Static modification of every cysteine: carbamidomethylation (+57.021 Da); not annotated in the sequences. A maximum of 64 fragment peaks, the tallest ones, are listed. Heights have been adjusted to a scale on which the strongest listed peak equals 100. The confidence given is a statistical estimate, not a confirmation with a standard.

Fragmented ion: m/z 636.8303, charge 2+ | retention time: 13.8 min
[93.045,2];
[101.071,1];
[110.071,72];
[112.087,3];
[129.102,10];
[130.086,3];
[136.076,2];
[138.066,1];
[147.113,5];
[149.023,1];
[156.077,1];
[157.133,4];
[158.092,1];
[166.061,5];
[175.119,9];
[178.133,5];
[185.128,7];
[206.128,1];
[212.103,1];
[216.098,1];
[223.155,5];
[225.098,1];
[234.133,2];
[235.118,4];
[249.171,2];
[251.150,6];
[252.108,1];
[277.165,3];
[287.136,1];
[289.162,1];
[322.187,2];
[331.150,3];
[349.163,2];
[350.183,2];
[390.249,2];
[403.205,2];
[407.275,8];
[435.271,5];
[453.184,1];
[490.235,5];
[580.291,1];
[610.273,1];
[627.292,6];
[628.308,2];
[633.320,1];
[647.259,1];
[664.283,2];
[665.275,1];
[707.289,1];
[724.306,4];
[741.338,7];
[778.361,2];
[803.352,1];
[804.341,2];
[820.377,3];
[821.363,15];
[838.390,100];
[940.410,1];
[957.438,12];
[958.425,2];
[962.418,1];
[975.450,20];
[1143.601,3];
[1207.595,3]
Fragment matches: y7 at 838.390, H immonium at 110.071, y8 at 975.450, y7-NH3 at 821.363, y8-H2O at 957.438, y1 at 175.119, a4 at 407.275, b2 at 185.128, y6 at 741.338, y5 at 627.292, internal IH at 251.150, internal IH-CO at 223.155, b4 at 435.271, y4 at 490.235, y6-NH3 at 724.306, internal HP at 235.118, a2 at 157.133, y7-H2O at 820.377, R-NH3 immonium at 112.087, internal AIH at 322.187, internal HPN at 349.163, internal PNHSNN at 664.283, y8-NH3 at 958.425, y3 at 403.205, y10²⁺ at 580.291, internal NH at 252.108, y1-NH3 at 158.092, internal PN at 212.103, y5-NH3 at 610.273, internal HS at 225.098, internal NHSN at 453.184, y2 at 289.162
Candidate sequences:
1. LAIHPNHSNNR, very strong, 99%
Modified residues: none
Chemical formula: C53H85N21O16
Bond coverage: 10 of 10
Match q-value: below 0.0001
Species: Schistosoma mansoni
Neutral mass: 1271.646 Da
Stretches of unproven order: none

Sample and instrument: The biological material was derived from Schistosoma mansoni. Sample conditions: material: male head; time: adult, 45 days after mouse infection; sex: male. Proteins were proteolysed with trypsin.